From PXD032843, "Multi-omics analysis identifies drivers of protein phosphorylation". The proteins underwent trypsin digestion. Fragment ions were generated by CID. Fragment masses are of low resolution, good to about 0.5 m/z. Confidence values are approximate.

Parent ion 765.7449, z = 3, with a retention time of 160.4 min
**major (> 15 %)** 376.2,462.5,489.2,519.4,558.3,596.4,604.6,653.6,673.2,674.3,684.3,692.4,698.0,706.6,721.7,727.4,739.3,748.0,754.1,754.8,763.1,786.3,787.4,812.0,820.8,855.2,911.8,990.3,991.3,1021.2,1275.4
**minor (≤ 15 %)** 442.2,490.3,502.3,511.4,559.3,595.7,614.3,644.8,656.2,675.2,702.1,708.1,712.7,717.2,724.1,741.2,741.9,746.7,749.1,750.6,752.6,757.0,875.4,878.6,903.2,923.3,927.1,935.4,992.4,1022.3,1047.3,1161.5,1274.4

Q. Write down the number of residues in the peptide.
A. Number of residues: 16.

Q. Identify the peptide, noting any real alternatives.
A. (tmt)-VITAFNDGLNHLDS(ph)LK(tmt) (confident)

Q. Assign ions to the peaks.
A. 376.2 y1, 442.2 b2, 489.2 y2, 511.4 y6^2, 519.4 y7-H3PO4^2, 558.3 y3-H3PO4, 559.3 y3-H3PO4 iso1, 596.4 b4-H2O, 604.6 y9-H3PO4^2, 614.3 b4, 653.6 y9^2, 656.2 y3, 673.2 y4-H3PO4, 674.3 y4-H3PO4 iso1, 706.6 b11^2, 763.1 b12^2, 786.3 y5-H3PO4, 820.8 b13^2, 855.2 b14-H3PO4^2, 875.4 b6, 878.6 y14-H3PO4^2, 911.8 b15-H3PO4^2, 923.3 y6-H3PO4, 990.3 b7, 1047.3 b8, 1274.4 b10

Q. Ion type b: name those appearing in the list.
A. b2, b4, b6, b7, b8, b10, b11, b12 and b13.

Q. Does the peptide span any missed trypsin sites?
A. The peptide contains none.

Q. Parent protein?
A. Hemoglobin subunit beta-1 (Hbb-b1, P02088), residues 68 to 83 (not unique: other genes encoding it, 2).